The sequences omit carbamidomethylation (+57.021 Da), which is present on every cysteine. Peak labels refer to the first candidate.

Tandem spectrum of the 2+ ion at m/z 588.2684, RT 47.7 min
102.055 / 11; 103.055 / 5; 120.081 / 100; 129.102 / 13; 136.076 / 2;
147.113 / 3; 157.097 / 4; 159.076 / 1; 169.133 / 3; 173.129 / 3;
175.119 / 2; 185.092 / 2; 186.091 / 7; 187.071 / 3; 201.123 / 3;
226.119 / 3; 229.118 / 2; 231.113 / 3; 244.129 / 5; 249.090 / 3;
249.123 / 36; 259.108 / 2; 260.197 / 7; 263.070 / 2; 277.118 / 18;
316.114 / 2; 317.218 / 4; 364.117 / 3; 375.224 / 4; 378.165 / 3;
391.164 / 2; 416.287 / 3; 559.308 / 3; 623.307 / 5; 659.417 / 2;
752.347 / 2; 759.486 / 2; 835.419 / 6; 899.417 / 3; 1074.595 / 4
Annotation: 260.197 (y2), 375.224 (y3), 623.307 (y5), 752.347 (y6), 899.417 (y7), 277.118 (b2), 559.308 (y5-CH4SO), 835.419 (y7-CH4SO), 259.108 (b2-H2O), 249.123 (a2), 244.129 (int DK), 249.090 (int TM[Oxidation]), 263.070 (int M[Oxidation]D), 364.117 (int TM[Oxidation]D), 378.165 (int FET), 391.164 (int M[Oxidation]DK), 102.055 (immonium E), 120.081 (immonium F)
Top candidate: FEFETM[Oxidation]DKL, 99%
Monoisotopic mass: 1174.5216 Da
Intensity explained: 73%
Protein's organism: Synechococcus elongatus
Order not fixed by the main ion series: F1-E2, T5-M6, K8-L9

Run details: The sample was taken from Synechococcus elongatus PCC 7942 = FACHB-805. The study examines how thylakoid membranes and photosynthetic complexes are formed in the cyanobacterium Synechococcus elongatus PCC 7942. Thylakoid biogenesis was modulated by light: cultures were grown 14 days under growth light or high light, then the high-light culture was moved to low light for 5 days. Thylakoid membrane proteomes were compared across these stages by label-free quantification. Sample details: strain: PCC 7942; material: isolated thylakoid membranes; genotype: wild type; medium: BG11; treatment: growth light (40 µmol photons m-2 s-1); time: 14 days. The enzyme used for digestion was trypsin. Source instrument: Q Exactive.